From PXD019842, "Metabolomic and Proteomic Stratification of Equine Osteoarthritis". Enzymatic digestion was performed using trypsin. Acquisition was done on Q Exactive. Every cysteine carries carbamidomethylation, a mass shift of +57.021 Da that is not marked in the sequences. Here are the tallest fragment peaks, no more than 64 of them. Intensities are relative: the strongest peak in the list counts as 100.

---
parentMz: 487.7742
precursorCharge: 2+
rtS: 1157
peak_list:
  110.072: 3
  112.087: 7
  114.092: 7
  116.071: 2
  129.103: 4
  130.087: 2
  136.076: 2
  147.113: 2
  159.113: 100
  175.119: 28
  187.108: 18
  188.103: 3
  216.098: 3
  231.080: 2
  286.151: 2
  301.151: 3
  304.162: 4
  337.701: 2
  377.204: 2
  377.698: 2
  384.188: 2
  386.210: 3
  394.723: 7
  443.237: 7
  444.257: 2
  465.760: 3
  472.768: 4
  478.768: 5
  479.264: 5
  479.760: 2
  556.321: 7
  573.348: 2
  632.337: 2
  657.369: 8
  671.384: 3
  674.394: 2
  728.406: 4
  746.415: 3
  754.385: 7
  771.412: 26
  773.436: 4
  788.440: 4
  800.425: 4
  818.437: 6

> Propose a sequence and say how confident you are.
  SVNTLRER [0.99]

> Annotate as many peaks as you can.
175.119  y1
304.162  y2
573.348  y4
674.394  y5
337.701  y5^2
788.440  y6
394.723  y6^2
444.257  y7^2
187.108  b2
301.151  b3
671.384  b6
800.425  b7
286.151  y2-H2O
443.237  y3-NH3
556.321  y4-NH3
657.369  y5-NH3
771.412  y6-NH3
386.210  y6-NH3^2
384.188  b4-H2O
159.113  a2
478.768  prec-H2O^2
479.264  prec-NH3^2
188.103  int(NT-CO)
216.098  int(NT)
112.087  imm(R-NH3)

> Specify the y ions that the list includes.
y1, y2, y4, y5, y6 and y7.

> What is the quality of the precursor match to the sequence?
The deviation from the calculated m/z of 487.7725 is +3.4 ppm.